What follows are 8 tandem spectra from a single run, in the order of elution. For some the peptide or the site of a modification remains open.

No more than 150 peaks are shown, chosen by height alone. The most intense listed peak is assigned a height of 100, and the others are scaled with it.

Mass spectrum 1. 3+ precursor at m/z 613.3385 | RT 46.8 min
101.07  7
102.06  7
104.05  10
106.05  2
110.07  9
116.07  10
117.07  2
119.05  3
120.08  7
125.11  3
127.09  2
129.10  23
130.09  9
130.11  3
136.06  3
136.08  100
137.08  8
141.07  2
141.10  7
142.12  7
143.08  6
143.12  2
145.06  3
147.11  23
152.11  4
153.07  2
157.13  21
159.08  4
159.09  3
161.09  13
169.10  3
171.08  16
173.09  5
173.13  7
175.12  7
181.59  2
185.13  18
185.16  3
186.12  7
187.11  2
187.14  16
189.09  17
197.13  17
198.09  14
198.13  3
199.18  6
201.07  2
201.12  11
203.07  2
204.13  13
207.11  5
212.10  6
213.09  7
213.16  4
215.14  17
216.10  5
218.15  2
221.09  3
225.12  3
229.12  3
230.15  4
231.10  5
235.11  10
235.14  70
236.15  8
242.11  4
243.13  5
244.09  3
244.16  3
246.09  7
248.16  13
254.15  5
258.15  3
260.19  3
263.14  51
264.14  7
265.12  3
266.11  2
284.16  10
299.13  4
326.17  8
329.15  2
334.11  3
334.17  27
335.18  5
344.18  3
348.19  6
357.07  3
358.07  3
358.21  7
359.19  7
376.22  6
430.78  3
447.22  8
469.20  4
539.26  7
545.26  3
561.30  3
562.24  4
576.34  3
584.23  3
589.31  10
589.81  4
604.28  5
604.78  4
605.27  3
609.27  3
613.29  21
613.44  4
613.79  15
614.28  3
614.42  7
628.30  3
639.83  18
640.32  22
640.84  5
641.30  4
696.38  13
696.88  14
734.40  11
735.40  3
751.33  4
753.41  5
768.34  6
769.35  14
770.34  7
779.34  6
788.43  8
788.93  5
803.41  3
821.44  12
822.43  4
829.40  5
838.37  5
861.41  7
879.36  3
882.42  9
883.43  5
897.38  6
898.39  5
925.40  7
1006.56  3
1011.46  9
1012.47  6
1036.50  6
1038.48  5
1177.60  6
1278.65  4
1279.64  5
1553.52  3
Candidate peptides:
  VYAIITGNK[Carbamidomethyl]SGTTVQTK	90%
Modifications: carbamidomethylation on K9
Elemental formula: C80H136N22O27
Error: -0.5 ppm
Bonds covered: 12 of 16
Interpreted peaks: y1 (147.11); y2 (248.16); y3 (376.22); y5 (576.34); y7 (734.40); y8 (821.44); y9 (1006.56); y11 (1177.60); y11(2+) (589.31); y12 (1278.65); y12(2+) (639.83); y13(2+) (696.38); y15(2+) (788.43); b2 (263.14); b3 (334.17); y1-H2O (129.10); y1-NH3 (130.09); y2-H2O (230.15); y2-NH3(2+) (116.07); y3-H2O (358.21); y3-NH3 (359.19); y8-H2O (803.41); a2 (235.14); SG-CO internal (117.07); TG-H2O internal (141.07); SG internal (145.06); AI-CO internal (157.13); TG internal (159.08); TV-CO internal (173.13); AI internal (185.13); IT-CO internal (187.14); IT-H2O internal (197.13); TV internal (201.12); YA-CO internal (207.11); IT internal (215.14); YA internal (235.11); YAI internal (348.19); imm. Q (101.07); imm. Y (136.08); y1-H2O isotope (130.11); imm. Y isotope (137.08); IT-H2O internal isotope (198.13); a2 isotope (236.15); b2 isotope (264.14); b3 isotope (335.18); y11(2+) isotope (589.81); y13(2+) isotope (696.88); y7 isotope (735.40); y15(2+) isotope (788.93)

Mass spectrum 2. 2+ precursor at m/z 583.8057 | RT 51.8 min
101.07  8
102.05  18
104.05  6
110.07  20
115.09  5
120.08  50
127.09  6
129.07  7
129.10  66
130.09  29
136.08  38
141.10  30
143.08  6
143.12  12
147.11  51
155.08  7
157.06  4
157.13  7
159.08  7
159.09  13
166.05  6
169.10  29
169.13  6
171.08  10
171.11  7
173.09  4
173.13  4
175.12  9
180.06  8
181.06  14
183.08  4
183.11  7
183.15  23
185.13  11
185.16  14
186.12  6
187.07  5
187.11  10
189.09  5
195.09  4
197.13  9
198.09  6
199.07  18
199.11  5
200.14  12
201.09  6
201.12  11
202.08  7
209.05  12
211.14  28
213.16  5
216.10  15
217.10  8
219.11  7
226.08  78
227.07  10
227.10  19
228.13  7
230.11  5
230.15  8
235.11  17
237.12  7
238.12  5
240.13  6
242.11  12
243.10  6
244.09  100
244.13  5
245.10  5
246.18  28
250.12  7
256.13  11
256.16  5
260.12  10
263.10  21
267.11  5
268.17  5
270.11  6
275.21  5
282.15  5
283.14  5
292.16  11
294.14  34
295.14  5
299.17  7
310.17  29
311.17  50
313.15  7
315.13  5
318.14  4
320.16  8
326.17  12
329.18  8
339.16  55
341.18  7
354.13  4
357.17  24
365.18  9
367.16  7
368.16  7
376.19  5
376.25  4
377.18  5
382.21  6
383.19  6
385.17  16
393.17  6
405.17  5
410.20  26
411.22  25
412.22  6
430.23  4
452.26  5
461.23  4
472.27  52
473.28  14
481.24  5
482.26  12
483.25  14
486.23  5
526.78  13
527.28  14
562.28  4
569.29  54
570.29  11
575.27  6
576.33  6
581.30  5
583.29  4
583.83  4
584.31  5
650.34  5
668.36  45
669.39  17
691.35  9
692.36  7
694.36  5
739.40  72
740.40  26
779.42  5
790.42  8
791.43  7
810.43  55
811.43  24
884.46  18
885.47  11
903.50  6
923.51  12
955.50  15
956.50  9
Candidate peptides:
  ENLAAVSATYK	99%
Modifications: none
Elemental formula: C51H83N13O18
Error: -0.9 ppm
Bonds covered: 9 of 10
Cleavage: one end was not made by the enzyme
Interpreted peaks: y1 (147.11); y2 (310.17); y3 (411.22); y4 (482.26); y5 (569.29); y6 (668.36); y7 (739.40); y8 (810.43); y9 (923.51); b2 (244.09); b3 (357.17); y1-H2O (129.10); y1-NH3 (130.09); y2-H2O (292.16); y6-H2O (650.34); y6-NH3(2+) (326.17); b2-H2O (226.08); b2-NH3 (227.07); b3-H2O (339.16); b4-H2O (410.20); b5-H2O (481.24); b6-NH3 (581.30); a1 (102.05); a2 (216.10); a3 (329.18); AA-CO internal (115.09); AA internal (143.08); AV-CO internal (143.12); AT-H2O internal (155.08); LA-CO internal (157.13); SA internal (159.08); VS-H2O internal (169.10); AV internal (171.11); AT internal (173.09); LA internal (185.13); VS internal (187.11); NL-CO internal (200.14); NL internal (228.13); SAT-H2O internal (242.11); LAA internal (256.16); SAT internal (260.12); NLA internal (299.17); imm. Y (136.08); b2 isotope (245.10); y5 isotope (570.29); y7 isotope (740.40); y8 isotope (811.43)

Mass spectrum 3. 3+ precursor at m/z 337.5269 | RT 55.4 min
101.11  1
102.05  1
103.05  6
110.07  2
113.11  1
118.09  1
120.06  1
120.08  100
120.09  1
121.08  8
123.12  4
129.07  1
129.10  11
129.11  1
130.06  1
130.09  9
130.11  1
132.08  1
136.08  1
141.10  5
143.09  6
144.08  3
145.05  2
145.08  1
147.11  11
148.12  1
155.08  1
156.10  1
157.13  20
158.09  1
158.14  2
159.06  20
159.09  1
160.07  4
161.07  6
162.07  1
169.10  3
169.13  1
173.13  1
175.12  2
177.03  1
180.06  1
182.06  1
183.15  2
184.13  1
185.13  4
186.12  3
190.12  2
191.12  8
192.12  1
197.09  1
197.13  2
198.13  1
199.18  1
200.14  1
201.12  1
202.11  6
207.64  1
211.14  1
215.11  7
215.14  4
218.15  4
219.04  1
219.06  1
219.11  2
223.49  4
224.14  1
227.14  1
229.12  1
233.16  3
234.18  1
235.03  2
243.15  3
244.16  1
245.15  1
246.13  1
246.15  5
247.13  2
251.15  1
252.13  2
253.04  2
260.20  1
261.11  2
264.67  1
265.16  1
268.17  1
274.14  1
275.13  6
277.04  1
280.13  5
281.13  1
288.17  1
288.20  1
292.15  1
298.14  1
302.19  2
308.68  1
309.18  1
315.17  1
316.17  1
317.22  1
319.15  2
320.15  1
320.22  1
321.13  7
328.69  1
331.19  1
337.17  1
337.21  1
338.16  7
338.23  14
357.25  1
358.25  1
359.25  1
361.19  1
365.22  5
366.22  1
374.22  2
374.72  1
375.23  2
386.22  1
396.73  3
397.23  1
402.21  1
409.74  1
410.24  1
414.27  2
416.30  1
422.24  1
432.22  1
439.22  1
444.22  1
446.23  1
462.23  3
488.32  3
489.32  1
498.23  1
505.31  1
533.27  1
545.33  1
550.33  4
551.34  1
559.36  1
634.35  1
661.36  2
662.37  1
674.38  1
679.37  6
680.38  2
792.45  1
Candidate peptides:
  FALEK[Carbamidomethyl]FAK	75%
Interpreted peaks: y1 (147.11); y2 (218.15); y3 (365.22); y4 (550.33); y5 (679.37); y6 (792.45); y6(2+) (396.73); b2 (219.11); y1-H2O (129.10); y1-NH3 (130.09); y2-H2O (200.14); y2-NH3 (201.12); y5-H2O (661.36); y5-H2O(2+) (331.19); b5-NH3(2+) (315.17); a2 (191.12); AL-CO internal (157.13); AL internal (185.13); EK[Carbamidomethyl]F-H2O internal (444.22); EK[Carbamidomethyl]F internal (462.23); EK[Carbamidomethyl]FA internal (533.27); imm. K (101.11); imm. E (102.05); imm. F (120.08); imm. F isotope (121.08); y1 isotope (148.12); AL-CO internal isotope (158.14); a2 isotope (192.12); y3 isotope (366.22); y6(2+) isotope (397.23); y4 isotope (551.34); y5-H2O isotope (662.37); y5 isotope (680.38)

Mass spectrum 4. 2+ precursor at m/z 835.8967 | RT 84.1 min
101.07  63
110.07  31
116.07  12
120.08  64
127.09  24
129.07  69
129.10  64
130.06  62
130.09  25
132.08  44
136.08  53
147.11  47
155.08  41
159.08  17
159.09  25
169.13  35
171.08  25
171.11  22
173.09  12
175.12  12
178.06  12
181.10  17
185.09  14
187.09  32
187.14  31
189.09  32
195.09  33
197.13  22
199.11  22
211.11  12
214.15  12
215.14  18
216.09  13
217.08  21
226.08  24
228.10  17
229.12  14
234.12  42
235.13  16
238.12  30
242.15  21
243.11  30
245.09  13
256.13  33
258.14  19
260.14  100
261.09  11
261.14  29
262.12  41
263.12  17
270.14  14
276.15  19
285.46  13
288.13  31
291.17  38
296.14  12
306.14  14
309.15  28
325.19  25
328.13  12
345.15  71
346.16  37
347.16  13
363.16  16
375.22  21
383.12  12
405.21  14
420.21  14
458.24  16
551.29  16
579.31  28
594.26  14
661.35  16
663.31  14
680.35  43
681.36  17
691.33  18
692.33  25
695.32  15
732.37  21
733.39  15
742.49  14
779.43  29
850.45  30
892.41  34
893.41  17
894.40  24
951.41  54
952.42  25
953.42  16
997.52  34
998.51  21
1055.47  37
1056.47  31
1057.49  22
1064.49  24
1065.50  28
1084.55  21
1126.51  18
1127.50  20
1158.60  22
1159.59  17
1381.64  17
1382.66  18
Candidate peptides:
  TWGPTAYC[Carbamidomethyl]AQLEGSK picked at isotope +2	98%
Modifications: carbamidomethylation on C8
Elemental formula: C73H109N19O24S
Bonds covered: 9 of 14
Interpreted peaks: y1 (147.11); y3 (291.17); y4 (420.21); y6 (661.35); y8 (892.41); y9 (1055.47); y10 (1126.51); y13 (1381.64); b2 (288.13); b3 (345.15); y1-H2O (129.10); y1-NH3 (130.09); a2 (260.14); GPT-H2O internal (238.12); GPT internal (256.13); PTA internal (270.14); imm. Q (101.07); imm. Y (136.08); imm. W (159.09); a2 isotope (261.14); b3 isotope (346.16); b3 2nd isotope (347.16); y8 isotope (893.41); y9 isotope (1056.47)
Probable co-eluting peptide: SEQNQSFAVTGFVEK, 2+, precursor 835.90. Ions: b2 (217.08); y2 (276.15); y3 (375.22); y5 (579.31); y6 (680.35); y7 (779.43)

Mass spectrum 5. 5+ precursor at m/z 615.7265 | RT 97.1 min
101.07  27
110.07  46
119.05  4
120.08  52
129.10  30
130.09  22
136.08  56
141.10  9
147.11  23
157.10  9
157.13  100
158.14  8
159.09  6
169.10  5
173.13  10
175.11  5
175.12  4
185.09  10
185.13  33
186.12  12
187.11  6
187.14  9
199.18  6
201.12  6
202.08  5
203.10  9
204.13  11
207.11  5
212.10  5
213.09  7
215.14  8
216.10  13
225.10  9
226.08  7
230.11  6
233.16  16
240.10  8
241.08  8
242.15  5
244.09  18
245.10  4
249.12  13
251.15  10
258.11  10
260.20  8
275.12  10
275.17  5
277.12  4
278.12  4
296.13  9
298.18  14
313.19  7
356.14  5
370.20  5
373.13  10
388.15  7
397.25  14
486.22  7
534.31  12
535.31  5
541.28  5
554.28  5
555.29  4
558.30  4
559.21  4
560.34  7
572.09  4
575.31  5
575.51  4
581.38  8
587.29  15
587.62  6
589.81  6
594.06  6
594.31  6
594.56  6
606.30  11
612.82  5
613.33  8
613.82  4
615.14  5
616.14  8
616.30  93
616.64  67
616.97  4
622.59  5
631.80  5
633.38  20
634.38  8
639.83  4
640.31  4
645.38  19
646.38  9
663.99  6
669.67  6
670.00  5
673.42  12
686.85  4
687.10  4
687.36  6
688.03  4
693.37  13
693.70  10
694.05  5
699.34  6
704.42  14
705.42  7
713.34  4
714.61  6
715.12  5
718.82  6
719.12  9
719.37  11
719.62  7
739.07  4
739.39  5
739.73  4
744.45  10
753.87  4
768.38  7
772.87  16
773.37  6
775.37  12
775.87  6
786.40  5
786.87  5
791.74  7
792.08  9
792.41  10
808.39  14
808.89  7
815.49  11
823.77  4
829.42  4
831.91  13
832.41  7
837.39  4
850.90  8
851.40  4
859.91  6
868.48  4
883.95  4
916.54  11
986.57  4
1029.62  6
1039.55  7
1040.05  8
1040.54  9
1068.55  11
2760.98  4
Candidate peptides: unidentified

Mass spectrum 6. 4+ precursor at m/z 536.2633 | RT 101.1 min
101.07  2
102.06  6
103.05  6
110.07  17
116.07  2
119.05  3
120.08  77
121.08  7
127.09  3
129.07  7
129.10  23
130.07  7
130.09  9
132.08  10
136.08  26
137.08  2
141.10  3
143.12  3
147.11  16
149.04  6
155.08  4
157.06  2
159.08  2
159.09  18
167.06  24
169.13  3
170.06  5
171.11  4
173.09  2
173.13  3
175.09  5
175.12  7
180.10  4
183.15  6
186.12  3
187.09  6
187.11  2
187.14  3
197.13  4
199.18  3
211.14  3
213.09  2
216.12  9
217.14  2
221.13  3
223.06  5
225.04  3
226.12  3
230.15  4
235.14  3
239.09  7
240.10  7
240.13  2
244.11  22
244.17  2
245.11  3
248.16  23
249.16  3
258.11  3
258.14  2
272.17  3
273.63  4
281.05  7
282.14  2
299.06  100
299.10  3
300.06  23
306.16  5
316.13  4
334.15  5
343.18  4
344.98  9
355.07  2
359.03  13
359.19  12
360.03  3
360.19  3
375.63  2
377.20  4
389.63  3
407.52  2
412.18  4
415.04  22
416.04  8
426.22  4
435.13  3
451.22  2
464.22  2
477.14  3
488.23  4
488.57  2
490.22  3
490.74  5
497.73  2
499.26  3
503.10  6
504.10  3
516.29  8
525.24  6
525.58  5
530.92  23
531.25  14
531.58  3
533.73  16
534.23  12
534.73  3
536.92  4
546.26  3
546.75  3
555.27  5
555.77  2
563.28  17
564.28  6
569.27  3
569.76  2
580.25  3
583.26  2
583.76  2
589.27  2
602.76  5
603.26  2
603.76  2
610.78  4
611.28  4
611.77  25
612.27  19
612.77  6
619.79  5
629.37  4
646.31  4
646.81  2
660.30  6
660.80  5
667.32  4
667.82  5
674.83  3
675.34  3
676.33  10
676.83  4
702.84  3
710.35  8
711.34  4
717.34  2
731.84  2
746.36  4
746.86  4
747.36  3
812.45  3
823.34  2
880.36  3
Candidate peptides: unknown

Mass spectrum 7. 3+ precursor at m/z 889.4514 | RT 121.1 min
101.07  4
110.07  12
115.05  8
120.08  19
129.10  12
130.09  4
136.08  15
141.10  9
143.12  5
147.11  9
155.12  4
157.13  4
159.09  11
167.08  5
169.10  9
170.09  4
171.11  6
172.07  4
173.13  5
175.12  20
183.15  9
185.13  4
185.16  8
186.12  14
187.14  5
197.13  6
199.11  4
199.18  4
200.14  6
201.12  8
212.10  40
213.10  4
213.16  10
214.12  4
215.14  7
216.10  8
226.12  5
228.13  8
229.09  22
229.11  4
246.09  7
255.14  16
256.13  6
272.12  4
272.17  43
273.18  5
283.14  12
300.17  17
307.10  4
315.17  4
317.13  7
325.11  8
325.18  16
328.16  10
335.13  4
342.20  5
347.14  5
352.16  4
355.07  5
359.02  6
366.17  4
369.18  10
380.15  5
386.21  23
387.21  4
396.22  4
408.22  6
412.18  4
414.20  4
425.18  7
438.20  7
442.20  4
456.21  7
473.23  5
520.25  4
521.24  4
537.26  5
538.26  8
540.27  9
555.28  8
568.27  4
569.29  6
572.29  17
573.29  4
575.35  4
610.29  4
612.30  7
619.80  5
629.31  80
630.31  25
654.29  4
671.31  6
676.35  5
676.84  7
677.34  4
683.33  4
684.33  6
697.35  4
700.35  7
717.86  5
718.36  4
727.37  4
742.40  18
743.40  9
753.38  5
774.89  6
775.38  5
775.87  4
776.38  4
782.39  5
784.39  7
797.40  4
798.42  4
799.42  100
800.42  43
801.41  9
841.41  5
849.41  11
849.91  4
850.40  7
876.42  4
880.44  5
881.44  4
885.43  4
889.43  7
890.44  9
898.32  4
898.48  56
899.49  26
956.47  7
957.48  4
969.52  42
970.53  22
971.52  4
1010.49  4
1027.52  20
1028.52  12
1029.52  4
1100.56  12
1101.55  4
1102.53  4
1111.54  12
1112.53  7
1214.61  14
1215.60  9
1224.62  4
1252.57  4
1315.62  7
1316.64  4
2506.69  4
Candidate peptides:
  GGNVNLSK[Carbamidomethyl]EAPNLTNMAVGLGWNPR	70%
Interpreted peaks: y1 (175.12); y2 (272.17); y3 (386.21); y4 (572.29); y5 (629.31); y6 (742.40); y7 (799.42); y8 (898.48); y9 (969.52); y10 (1100.56); y11 (1214.61); b2 (115.05); b3 (229.09); b4 (328.16); b6 (555.28); b9 (956.47); b10 (1027.52); b12(2+) (619.80); b13(2+) (676.35); b16(2+) (849.41); y2-NH3 (255.14); y3-NH3 (369.18); y7-NH3 (782.39); b5-NH3 (425.18); b6-NH3 (538.26); b10-NH3 (1010.49); b14-H2O(2+) (717.86); b15-H2O(2+) (774.89); b15-NH3(2+) (775.38); b17-NH3(2+) (876.42); a4 (300.17); AP-CO internal (141.10); AV-CO internal (143.12); AP internal (169.10); AV internal (171.11); GN internal (172.07); LS-CO internal (173.13); NV-CO internal (186.12); LT-CO internal (187.14); LT-H2O internal (197.13); NL-CO internal (200.14); LS internal (201.12); PN internal (212.10); NV internal (214.12); LT internal (215.14); TN internal (216.10); NL internal (228.13); NM internal (246.09); APN internal (283.14); K[Carbamidomethyl]E internal (315.17); NMA internal (317.13); PNL internal (325.18); TNM internal (347.14); APNL internal (396.22); SK[Carbamidomethyl]EA internal (473.23); PNLTN internal (540.27); imm. W (159.09); PN internal isotope (213.10); y3 isotope (387.21); y4 isotope (573.29); y5 isotope (630.31); b14-H2O(2+) isotope (718.36); y6 isotope (743.40); y7 isotope (800.42); b16(2+) isotope (849.91); y8 isotope (899.49); b9 isotope (957.48); y9 isotope (970.53); y9 2nd isotope (971.52); b10 isotope (1028.52); b10 2nd isotope (1029.52)

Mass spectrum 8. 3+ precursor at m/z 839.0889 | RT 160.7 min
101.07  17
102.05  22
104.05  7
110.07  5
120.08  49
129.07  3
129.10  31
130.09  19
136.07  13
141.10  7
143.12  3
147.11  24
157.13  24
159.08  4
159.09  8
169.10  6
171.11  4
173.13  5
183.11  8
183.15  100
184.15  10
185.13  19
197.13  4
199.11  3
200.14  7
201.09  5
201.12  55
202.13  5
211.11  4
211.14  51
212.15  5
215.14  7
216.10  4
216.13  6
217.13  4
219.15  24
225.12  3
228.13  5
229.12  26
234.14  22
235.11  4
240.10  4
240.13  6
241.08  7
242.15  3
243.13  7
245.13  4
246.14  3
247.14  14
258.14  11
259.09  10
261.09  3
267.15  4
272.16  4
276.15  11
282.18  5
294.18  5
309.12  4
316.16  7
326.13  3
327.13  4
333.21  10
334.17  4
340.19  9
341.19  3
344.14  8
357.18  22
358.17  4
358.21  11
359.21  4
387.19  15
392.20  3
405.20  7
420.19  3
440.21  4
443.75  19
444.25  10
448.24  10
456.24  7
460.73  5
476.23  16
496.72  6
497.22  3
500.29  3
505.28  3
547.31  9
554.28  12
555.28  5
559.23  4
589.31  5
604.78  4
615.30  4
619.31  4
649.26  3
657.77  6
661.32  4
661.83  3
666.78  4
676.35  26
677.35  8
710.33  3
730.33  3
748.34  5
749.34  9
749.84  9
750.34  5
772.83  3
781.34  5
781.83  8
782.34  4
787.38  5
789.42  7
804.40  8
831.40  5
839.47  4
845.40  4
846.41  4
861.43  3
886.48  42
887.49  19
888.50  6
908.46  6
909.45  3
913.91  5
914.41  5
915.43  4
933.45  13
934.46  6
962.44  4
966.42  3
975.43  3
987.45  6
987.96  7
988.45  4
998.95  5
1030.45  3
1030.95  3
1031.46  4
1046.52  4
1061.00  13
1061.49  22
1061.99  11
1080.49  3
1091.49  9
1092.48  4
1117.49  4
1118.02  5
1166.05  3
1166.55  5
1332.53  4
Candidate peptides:
  IAPIFFNTMEDAGSLPIEVDVSK with a sodium ion in place of a proton (+21.982 Da); the site is not settled	90%
Interpreted peaks: y1 (147.11); y2 (234.14); y3 (333.21); y4 (448.24); y5 (547.31); y6 (676.35); y7 (789.42); y8 (886.48); y8(2+) (443.75); y9(2+) (500.29); y18(2+) (987.45); y19(2+) (1061.00); y21(2+) (1166.05); b2 (185.13); b3 (282.18); y1-H2O (129.10); y1-NH3 (130.09); y2-H2O (216.13); a2 (157.13); AGS internal (216.10); GSL-H2O internal (240.13); GSL internal (258.14); EVD-H2O internal (326.13); PIE internal (340.19); EVD internal (344.14); PIF internal (358.21); PIFF internal (505.28); PIEVD internal (554.28); imm. E (102.05); imm. M (104.05); imm. F (120.08); PIE internal isotope (341.19); y8(2+) isotope (444.25); PIEVD internal isotope (555.28); y6 isotope (677.35); y8 isotope (887.49); y18(2+) isotope (987.96); y19(2+) isotope (1061.49); y19(2+) 2nd isotope (1061.99); y21(2+) isotope (1166.55)

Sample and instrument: Cleaved with trypsin. Instrument: Q Exactive; fragmentation: HCD.